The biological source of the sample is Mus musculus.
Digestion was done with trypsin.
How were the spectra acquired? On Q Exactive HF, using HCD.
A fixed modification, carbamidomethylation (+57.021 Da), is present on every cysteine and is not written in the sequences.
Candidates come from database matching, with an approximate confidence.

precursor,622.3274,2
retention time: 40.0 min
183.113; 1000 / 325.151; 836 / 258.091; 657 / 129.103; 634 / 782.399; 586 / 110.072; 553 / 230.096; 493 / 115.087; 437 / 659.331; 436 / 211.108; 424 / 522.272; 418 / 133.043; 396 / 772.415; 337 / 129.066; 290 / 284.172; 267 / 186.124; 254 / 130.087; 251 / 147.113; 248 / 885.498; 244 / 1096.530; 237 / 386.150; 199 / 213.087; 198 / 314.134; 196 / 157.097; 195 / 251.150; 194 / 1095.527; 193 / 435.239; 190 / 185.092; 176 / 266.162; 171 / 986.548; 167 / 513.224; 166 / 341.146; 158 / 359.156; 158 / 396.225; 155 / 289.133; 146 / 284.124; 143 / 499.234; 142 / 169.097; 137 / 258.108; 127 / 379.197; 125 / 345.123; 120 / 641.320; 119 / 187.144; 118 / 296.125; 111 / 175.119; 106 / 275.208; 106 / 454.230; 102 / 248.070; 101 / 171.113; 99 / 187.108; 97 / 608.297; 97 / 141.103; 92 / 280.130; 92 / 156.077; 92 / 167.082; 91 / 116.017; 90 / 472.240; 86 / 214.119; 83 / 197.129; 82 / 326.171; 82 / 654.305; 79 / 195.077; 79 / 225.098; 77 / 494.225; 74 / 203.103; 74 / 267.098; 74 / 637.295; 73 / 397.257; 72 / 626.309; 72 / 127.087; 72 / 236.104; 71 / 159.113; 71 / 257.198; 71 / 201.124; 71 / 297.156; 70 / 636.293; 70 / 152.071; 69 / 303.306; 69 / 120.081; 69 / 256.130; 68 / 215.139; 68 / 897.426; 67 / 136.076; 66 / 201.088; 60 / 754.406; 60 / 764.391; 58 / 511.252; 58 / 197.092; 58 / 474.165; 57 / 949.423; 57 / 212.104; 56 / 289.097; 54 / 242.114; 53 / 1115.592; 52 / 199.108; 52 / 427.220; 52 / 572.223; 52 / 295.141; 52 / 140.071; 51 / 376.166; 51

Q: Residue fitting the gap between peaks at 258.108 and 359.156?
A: Observed 101.048, residue mass 101.048, matched to threonine (T).

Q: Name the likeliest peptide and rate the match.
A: GAETLLHSCKK 0.99

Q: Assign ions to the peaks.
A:
129.103,y1-H2O
110.072,imm(H)
659.331,y5
522.272,y4
133.043,imm(C(cam))
772.415,y6
129.066,b2
130.087,y1-NH3
147.113,y1
885.498,y7
435.239,y3
986.548,y8
513.224,int. HSCK
341.146,b4-H2O
359.156,b4
258.108,b3
641.320,y5-H2O
275.208,y2
454.230,b5-H2O
472.240,b5
257.198,y2-H2O
754.406,y6-H2O
1115.592,y9
376.166,int. SCK

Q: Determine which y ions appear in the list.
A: y1, y2, y3, y4, y5, y6, y7, y8 and y9.

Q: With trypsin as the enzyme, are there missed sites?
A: The enzyme failed to cut after K10, giving a count of 1.

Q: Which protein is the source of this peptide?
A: Cytosolic non-specific dipeptidase (Cndp2, Q9D1A2), residues 292 to 302.

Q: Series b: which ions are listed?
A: b2, b3, b4 and b5.